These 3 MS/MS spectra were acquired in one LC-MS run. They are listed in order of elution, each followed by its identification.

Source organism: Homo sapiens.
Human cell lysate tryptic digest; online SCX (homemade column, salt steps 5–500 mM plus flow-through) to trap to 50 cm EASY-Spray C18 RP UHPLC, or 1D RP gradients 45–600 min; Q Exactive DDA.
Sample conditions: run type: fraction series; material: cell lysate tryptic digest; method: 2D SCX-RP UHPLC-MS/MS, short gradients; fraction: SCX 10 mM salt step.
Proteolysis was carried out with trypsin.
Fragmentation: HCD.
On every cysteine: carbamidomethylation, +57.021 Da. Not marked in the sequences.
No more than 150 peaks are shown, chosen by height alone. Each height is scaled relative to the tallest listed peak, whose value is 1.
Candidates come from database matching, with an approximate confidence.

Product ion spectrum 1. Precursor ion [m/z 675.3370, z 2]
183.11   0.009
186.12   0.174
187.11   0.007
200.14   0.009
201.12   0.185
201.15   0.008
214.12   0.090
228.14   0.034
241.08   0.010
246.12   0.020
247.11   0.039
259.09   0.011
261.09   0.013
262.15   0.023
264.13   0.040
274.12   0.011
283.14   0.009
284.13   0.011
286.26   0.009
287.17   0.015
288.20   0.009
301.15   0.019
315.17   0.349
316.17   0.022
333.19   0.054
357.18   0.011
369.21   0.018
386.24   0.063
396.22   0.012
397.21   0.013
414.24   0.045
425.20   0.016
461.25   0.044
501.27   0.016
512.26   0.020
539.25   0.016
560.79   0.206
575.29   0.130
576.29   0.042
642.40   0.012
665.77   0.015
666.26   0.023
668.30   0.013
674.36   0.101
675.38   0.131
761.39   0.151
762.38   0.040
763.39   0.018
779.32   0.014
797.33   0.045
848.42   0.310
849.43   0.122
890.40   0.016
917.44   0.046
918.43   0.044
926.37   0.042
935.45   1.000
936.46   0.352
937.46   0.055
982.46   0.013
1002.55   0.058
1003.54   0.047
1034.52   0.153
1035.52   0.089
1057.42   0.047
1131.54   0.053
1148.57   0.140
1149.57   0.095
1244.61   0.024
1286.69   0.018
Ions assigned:
  935.45 y9
  936.46 y9 iso1
  315.17 b3
  848.42 y8
  201.12 b2
  186.12 int NV-CO
  1034.52 y10
  761.39 y7
  1148.57 y11
  575.29 y5
  849.43 y8 iso1
  1149.57 y11 iso1
  214.12 int NV
  1035.52 y10 iso1
  386.24 a4
  937.46 y9 iso2
  333.19 y3
  1131.54 y11-NH3
  917.44 y9-H2O
  414.24 b4
  918.43 y9-NH3
  461.25 y4
  576.29 y5 iso1
  228.14 int LN
  316.17 b3 iso1
  301.15 int NVS
  501.27 b5
  287.17 a3
  397.21 b4-NH3
  396.22 b4-H2O
  200.14 int LN-CO
  183.11 b2-H2O
  283.14 int NVS-H2O
  187.11 int VS
Suggested sequence: SLNVSSSVNQASR picked at isotope +1
Certainty: 0.90

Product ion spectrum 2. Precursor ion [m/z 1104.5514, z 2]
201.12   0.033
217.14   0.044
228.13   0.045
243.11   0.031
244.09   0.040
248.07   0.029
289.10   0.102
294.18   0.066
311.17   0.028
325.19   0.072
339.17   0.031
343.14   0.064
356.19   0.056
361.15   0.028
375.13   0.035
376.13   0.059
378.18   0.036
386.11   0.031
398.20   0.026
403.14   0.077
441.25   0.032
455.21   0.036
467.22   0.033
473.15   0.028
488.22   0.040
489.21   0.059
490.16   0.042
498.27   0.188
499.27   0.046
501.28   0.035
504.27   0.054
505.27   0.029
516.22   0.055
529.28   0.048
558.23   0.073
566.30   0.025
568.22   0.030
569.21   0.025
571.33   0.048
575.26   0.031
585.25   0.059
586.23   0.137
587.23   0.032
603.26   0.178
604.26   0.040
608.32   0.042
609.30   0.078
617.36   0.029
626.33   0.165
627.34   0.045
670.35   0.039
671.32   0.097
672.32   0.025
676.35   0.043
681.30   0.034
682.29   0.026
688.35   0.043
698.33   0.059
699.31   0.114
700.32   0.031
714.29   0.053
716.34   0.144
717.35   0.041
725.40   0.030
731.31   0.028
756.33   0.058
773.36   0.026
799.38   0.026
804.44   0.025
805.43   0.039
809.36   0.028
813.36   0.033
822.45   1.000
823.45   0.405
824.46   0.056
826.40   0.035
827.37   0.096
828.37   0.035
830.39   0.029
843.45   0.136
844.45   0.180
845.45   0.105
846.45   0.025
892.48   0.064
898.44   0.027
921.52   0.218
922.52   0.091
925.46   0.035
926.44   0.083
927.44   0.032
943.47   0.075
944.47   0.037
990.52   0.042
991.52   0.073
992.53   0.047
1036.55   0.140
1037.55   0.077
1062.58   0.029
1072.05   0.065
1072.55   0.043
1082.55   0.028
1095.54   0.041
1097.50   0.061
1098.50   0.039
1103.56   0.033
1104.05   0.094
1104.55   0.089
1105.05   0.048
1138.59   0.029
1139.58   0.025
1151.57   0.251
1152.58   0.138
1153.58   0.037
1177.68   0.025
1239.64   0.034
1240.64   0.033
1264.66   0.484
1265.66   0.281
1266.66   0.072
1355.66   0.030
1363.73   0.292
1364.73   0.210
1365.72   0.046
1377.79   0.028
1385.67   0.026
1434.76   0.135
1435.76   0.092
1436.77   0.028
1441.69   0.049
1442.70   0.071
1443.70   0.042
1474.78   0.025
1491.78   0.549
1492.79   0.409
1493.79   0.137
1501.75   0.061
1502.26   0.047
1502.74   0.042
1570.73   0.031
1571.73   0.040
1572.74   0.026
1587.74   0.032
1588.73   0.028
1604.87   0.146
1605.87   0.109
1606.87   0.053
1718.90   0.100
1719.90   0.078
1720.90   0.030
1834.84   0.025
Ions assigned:
  822.45 y7
  1491.78 y14
  1264.66 y11
  1492.79 y14 iso1
  823.45 y7 iso1
  1363.73 y12
  1265.66 y11 iso1
  1151.57 y10
  921.52 y8
  1364.73 y12 iso1
  498.27 y4
  603.26 b5
  626.33 y5
  1604.87 y15
  716.34 b6
  1036.55 y9
  1152.58 y10 iso1
  586.23 b5-NH3
  1493.79 y14 iso2
  1434.76 y13
  699.31 b6-NH3
  1605.87 y15 iso1
  289.10 int CQ
  1718.90 y16
  827.37 b8-NH3
  1435.76 y13 iso1
  922.52 y8 iso1
  926.44 b9-NH3
  609.30 y5-NH3
  1719.90 y16 iso1
  1037.55 y9 iso1
  403.14 int CQN
  943.47 b9
  325.19 int PVQ
  1266.66 y11 iso2
  294.18 y2
  343.14 b3-H2O
  376.13 int SCQ
  698.33 b6-H2O
  585.25 b5-H2O
  489.21 b4
  756.33 b7-NH3
  824.46 y7 iso2
  356.19 int QNL
  516.22 int CQNL
  1606.87 y15 iso2
  529.28 int PVQGF
  499.27 y4 iso1
  1365.72 y12 iso2
  228.13 int NL
  676.35 int PVQGFF
  688.35 a6
  717.35 b6 iso1
  604.26 b5 iso1
  944.47 b9 iso1
  1153.58 y10 iso2
  828.37 b8-NH3 iso1
  925.46 b9-H2O
  201.12 b2
  441.25 y3
  587.23 b5-NH3 iso1
  927.44 b9-NH3 iso1
  700.32 b6-NH3 iso1
  243.11 int QN
  575.26 a5
  1720.90 y16 iso2
  725.40 y6
  248.07 int SC
  1436.77 y13 iso2
  361.15 b3
  773.36 b7
  1385.67 b13
Suggested sequence: LSCQNLGAVLDDVPVQGFFK picked at isotope +1
Certainty: 0.90

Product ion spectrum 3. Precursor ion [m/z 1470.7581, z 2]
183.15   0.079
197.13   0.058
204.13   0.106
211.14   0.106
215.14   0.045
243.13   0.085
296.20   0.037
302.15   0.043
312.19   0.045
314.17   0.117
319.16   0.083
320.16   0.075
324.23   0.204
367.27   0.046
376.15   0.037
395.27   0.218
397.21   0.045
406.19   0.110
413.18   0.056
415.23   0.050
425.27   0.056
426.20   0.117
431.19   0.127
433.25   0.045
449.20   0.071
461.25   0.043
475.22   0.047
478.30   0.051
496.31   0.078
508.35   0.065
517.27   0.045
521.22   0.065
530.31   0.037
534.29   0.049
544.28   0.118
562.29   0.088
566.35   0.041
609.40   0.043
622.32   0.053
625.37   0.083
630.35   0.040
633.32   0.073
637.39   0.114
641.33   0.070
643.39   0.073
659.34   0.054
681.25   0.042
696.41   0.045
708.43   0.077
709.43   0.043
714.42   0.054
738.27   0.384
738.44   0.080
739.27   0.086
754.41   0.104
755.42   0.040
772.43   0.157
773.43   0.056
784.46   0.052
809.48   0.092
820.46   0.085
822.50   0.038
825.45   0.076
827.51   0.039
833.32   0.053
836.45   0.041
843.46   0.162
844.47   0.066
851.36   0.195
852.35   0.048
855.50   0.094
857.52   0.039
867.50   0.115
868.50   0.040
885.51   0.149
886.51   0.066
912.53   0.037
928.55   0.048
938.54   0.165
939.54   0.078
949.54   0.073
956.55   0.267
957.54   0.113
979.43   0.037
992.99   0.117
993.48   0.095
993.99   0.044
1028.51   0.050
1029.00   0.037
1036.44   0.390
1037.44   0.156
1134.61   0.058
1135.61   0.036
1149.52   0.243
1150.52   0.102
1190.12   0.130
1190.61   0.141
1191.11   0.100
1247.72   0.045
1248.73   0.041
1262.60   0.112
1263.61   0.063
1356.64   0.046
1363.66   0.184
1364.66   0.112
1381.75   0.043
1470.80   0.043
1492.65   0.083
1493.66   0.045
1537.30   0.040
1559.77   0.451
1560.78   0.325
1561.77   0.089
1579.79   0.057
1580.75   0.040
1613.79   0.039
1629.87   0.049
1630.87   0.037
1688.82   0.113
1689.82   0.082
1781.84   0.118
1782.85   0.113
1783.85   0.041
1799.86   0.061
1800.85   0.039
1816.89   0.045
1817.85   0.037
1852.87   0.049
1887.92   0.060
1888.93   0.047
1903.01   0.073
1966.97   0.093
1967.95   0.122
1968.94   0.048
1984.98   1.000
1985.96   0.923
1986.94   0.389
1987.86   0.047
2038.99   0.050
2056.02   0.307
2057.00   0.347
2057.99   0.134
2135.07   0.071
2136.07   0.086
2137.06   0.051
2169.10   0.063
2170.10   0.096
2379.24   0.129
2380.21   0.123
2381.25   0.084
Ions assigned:
  1984.98 y19
  1559.77 y15
  1036.44 y10
  738.27 y7
  1560.78 y15 iso1
  2056.02 y20
  956.55 b9
  1149.52 y11
  395.27 int PLLA
  324.23 int PLL
  851.36 y8
  1363.66 y13
  938.54 b9-H2O
  772.43 b7
  1037.44 y10 iso1
  885.51 b8
  1190.61 y23^2 iso1
  1190.12 y23^2
  2379.24 y23
  1967.95 y19-NH3
  544.28 b5-H2O
  992.99 y19^2
  314.17 b3
  426.20 int PAQE
  867.50 b8-H2O
  957.54 b9 iso1
  1688.82 y16
  1364.66 y13 iso1
  1262.60 y12
  406.19 y4
  204.13 y2
  211.14 int PL
  754.41 b7-H2O
  1150.52 y11 iso1
  1191.11 y23^2 iso2
  2170.10 y21 iso1
  993.48 y19^2 iso1
  1966.97 y19-H2O
  1561.77 y15 iso2
  562.29 b5
  739.27 y7 iso1
  243.13 b2
  319.16 y3
  1689.82 y16 iso1
  183.15 int PL-CO
  939.54 b9-H2O iso1
  320.16 int AFT
  449.20 int EAFT
  641.33 b6-H2O
  886.51 b8 iso1
  521.22 y5
  1263.61 y12 iso1
  2169.10 y21
  1799.86 y17-NH3
  1887.92 y18
  197.13 int PV
  773.43 b7 iso1
  425.27 int TPLL
  659.34 b6
  622.32 int PAQEPV
  1028.51 y20^2
  2038.99 y20-NH3
  534.29 a5
  1968.94 y19-NH3 iso1
  852.35 y8 iso1
  928.55 a9
  1888.93 y18 iso1
  312.19 int TPL
  1816.89 y17
  433.25 a4
  215.14 a2
  993.99 y19^2 iso2
  302.15 int AFT-H2O
  461.25 b4
  1381.75 b13
  681.25 y6
  755.42 b7-H2O iso1
  868.50 b8-H2O iso1
  1800.85 y17-NH3 iso1
  1029.00 y20^2 iso1
  979.43 y9
Suggested sequence: IEAFTPLLAPAQEPVTLLGQIGCDSN(deam)GK
Certainty: 0.99
Precursor mass error: +2.3 ppm